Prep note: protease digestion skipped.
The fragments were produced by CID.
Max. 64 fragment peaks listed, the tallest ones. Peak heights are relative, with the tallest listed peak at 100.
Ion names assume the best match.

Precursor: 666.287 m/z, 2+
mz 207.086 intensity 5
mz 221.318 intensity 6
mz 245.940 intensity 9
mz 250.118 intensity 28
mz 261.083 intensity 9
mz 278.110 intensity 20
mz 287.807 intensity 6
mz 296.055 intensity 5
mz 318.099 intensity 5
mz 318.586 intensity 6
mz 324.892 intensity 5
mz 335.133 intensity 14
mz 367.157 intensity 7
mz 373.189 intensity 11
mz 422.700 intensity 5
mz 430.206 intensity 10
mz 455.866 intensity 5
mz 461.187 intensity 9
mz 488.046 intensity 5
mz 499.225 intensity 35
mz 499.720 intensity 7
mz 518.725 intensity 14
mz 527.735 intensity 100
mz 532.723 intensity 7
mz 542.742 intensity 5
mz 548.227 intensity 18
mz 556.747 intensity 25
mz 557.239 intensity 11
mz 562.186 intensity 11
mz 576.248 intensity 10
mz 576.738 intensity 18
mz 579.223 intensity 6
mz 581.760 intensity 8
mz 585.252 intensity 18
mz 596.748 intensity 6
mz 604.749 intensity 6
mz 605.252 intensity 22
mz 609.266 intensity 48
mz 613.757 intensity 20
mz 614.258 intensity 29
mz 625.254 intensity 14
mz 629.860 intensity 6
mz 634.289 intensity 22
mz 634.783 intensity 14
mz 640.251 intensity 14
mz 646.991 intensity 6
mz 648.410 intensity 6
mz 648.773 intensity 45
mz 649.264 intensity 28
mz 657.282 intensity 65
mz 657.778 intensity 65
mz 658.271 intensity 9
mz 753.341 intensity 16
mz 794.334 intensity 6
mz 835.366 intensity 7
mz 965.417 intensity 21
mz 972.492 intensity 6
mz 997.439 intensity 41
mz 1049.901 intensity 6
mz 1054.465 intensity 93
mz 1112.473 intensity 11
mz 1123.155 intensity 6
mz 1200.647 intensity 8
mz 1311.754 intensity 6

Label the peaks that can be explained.
y4 at 367.157, y7 +SGN at 625.254, y8 +K at 753.341, y10 +PM[Oxidation] at 997.439, y10^2+ at 499.225, y11 +G at 1054.465, y11^2+ at 527.735, y12^2+ +Y at 609.266, b2 +NY at 278.110, b3 +G at 335.133, b5 +PM[Oxidation] at 579.223, b7 +KS at 794.334, b9 +GN at 965.417, b10 +F at 1112.473, b10^2+ at 556.747, b11^2+ +G at 585.252, b12^2+ +G at 613.757, y11-H2O^2+ at 518.725, b2-NH3 at 261.083, b5-NH3 at 562.186, b10-NH3^2+ at 548.227, b11-H2O^2+ at 576.248, b11-NH3^2+ at 576.738, b12-NH3^2+ at 605.252, a2 at 250.118, parent-CH4SO^2+ at 634.289, parent-H2O^2+ at 657.282, parent-NH3^2+ at 657.778, int(PM[Oxidation]K) at 373.189, b12^2+ M+1 at 614.258

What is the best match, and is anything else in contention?
NYGPM[Oxidation]KSGNFGGS, 98%